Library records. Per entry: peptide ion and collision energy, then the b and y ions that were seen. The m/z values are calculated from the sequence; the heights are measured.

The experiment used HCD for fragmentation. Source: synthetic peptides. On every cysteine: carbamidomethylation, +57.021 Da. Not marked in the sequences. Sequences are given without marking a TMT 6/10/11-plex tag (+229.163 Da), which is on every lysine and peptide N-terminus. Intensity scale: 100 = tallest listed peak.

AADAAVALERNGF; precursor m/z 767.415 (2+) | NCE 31
- 166.086,2% <y1>
- 223.108,2% <y2>
- 301.207,30% <b1>
- 337.151,4% <y3>
- 372.244,18% <b2>
- 453.246,2% <y8++>
- 487.271,100% <b3>
- 493.252,26% <y4>
- 558.308,13% <b4>
- 599.343,30% <b10++>
- 622.294,5% <y5>
- 629.346,26% <b5>
- 656.365,12% <b11++>
- 684.875,13% <b12++>
- 728.414,29% <b6>
- 735.378,7% <y6>
- 799.451,25% <b7>
- 806.416,13% <y7>
- 905.484,7% <y8>
- 912.535,10% <b8>
- 976.521,7% <y9>
- 1041.578,10% <b9>
- 1047.558,44% <y10>
- 1162.585,8% <y11>
- 1233.622,11% <y12>

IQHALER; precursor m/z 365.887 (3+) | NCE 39
- 175.119,73% <y1>
- 304.162,18% <y2>
- 304.690,14% <b3++>
- 313.174,8% <y5++>
- 340.208,5% <b4++>
- 343.254,86% <b1>
- 417.246,42% <y3>
- 471.313,100% <b2>
- 488.283,67% <y4>
- 608.372,4% <b3>
- 625.342,8% <y5>
- 753.400,2% <y6>

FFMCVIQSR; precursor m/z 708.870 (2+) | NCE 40
- 175.119,85% <y1>
- 262.151,27% <y2>
- 377.239,97% <b1>
- 390.210,23% <y3>
- 503.294,21% <y4>
- 524.307,70% <b2>
- 602.362,19% <y5>
- 655.348,60% <b3>
- 762.393,28% <y6>
- 815.378,100% <b4>
- 893.433,32% <y7>
- 914.447,70% <b5>
- 1027.531,26% <b6>
- 1040.502,51% <y8>
- 1155.589,5% <b7>
- 1242.621,10% <b8>

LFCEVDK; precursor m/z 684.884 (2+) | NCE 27
- 343.254,49% <b1>
- 376.276,100% <y1>
- 490.323,14% <b2>
- 491.303,9% <y2>
- 590.371,11% <y3>
- 650.353,4% <b3>
- 719.414,4% <y4>
- 779.396,5% <b4>
- 878.464,3% <b5>
- 879.444,7% <y5>
- 993.491,18% <b6>
- 1026.513,12% <y6>

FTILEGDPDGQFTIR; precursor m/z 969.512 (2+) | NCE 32
- 175.119,11% <y1>
- 288.203,2% <y2>
- 377.239,18% <b1>
- 389.251,2% <y3>
- 478.286,20% <b2>
- 536.319,2% <y4>
- 591.370,21% <b3>
- 704.454,16% <b4>
- 721.399,51% <y6>
- 833.497,18% <b5>
- 890.518,4% <b6>
- 933.479,100% <y8>
- 1005.545,71% <b7>
- 1048.506,2% <y9>
- 1105.527,11% <y10>
- 1217.625,16% <b9>
- 1234.570,8% <y11>
- 1274.647,1% <b10>
- 1347.654,9% <y12>
- 1402.705,2% <b11>
- 1460.738,4% <y13>
- 1561.786,7% <y14>
- 1763.905,1% <b14>

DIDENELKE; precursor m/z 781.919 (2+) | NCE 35
- 148.060,6% <y1>
- 345.197,96% <b1>
- 458.281,28% <b2>
- 505.318,52% <y2>
- 573.308,100% <b3>
- 618.402,39% <y3>
- 702.351,29% <b4>
- 708.393,57% <b8++>
- 747.445,10% <y4>
- 816.394,20% <b5>
- 861.488,21% <y5>
- 945.436,41% <b6>
- 990.531,38% <y6>
- 1058.520,19% <b7>
- 1105.557,19% <y7>
- 1218.641,12% <y8>

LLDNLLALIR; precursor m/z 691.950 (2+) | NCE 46
- 175.119,100% <y1>
- 288.203,14% <y2>
- 343.254,91% <b1>
- 401.287,9% <y3>
- 456.338,40% <b2>
- 472.324,11% <y4>
- 571.365,70% <b3>
- 585.408,7% <y5>
- 685.408,81% <b4>
- 698.492,7% <y6>
- 798.492,52% <b5>
- 812.535,87% <y7>
- 911.576,21% <b6>
- 927.562,29% <y8>
- 982.613,17% <b7>
- 1040.646,13% <y9>

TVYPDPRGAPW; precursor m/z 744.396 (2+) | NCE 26
- 302.150,2% <y2>
- 331.218,2% <b1>
- 430.286,3% <b2>
- 593.350,4% <b3>
- 593.825,1% <b9++>
- 683.362,100% <y6>
- 805.429,85% <b5>
- 895.442,1% <y8>